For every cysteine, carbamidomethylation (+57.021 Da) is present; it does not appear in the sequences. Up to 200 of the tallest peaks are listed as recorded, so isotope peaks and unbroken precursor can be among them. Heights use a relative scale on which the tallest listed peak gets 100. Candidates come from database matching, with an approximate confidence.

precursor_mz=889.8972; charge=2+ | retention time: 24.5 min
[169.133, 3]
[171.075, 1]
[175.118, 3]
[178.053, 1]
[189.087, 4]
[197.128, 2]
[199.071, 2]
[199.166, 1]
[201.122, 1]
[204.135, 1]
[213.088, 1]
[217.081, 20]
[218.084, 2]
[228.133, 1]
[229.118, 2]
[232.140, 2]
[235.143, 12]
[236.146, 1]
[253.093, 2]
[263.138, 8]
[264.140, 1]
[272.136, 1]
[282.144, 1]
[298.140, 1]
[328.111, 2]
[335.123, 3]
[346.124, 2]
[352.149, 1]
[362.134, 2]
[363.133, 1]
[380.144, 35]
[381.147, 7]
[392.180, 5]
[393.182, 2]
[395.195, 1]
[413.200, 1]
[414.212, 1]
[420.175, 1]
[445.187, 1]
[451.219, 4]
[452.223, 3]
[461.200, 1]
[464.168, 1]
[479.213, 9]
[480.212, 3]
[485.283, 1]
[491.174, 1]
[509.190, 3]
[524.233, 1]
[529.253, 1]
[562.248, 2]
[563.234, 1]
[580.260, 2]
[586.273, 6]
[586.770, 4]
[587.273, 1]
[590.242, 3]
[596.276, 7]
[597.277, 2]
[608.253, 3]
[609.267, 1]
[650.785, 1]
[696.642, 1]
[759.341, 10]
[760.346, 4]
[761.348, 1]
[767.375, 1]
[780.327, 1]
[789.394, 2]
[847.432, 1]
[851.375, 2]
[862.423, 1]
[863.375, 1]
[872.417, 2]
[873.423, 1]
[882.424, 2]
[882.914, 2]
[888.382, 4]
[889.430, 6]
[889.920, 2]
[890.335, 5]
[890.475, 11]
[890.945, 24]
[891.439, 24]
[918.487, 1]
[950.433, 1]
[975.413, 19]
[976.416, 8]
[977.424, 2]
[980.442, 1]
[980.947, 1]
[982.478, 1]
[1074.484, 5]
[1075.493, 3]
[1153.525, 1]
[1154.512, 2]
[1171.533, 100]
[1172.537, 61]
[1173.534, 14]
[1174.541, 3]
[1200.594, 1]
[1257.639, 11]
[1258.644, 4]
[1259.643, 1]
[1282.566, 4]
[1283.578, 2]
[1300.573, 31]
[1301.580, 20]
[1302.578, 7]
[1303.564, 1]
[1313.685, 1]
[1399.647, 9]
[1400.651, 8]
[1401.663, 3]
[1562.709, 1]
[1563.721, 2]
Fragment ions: 175.12 -> y1 | 232.14 -> y2 | 596.28 -> y6 | 759.34 -> y7 | 975.41 -> y9 | 1074.48 -> y10 | 1171.53 -> y11 | 586.27 -> y11^2 | 1300.57 -> y12 | 1399.65 -> y13 | 1562.71 -> y14 | 217.08 -> b2 | 380.14 -> b3 | 479.21 -> b4 | 608.25 -> b5 | 1153.53 -> y11-H2O | 1154.51 -> y11-NH3 | 1282.57 -> y12-H2O | 199.07 -> b2-H2O | 362.13 -> b3-H2O | 461.20 -> b4-H2O | 590.24 -> b5-H2O | 189.09 -> a2 | 352.15 -> a3 | 451.22 -> a4 | 580.26 -> a5 | 169.13 -> int(PV-CO) | 197.13 -> int(PV) | 201.12 -> int(VE-CO) | 229.12 -> int(VE) | 235.14 -> int(YV-CO) | 263.14 -> int(YV) | 392.18 -> int(EYV) | 413.20 -> int(EPVS) | 218.08 -> b2 isotope | 236.15 -> int(YV-CO) isotope | 264.14 -> int(YV) isotope | 381.15 -> b3 isotope | 393.18 -> int(EYV) isotope | 480.21 -> b4 isotope | 586.77 -> y11^2 isotope | 587.27 -> y11^2 2nd isotope | 597.28 -> y6 isotope | 760.35 -> y7 isotope | 761.35 -> y7 2nd isotope | 976.42 -> y9 isotope | 977.42 -> y9 2nd isotope | 1075.49 -> y10 isotope | 1172.54 -> y11 isotope | 1173.53 -> y11 2nd isotope | 1174.54 -> y11 3rd isotope | 1283.58 -> y12-H2O isotope | 1301.58 -> y12 isotope | 1302.58 -> y12 2nd isotope | 1400.65 -> y13 isotope | 1401.66 -> y13 2nd isotope | 1563.72 -> y14 isotope
Best candidate: SEYVEPVSEYGSGYGR [99%]
Mods: none
Theoretical neutral mass: 1777.7795 Da
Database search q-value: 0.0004
Protein match: Uncharacterized protein At5g39570 (LOC107774073, A0A1S3Y9T1)
Precursor neutral mass: 1777.780 Da
Residues whose order the peaks leave open: S1-E2, S8-E9, G11-Y14

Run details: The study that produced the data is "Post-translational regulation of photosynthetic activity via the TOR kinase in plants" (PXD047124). Species of origin: Nicotiana benthamiana. Conditions of this sample: material: leaf; treatment: AZD-8055 (TOR inhibitor); dose: 10 µM. The peptides come from proteins digested with trypsin. These are HCD spectra acquired on Q Exactive.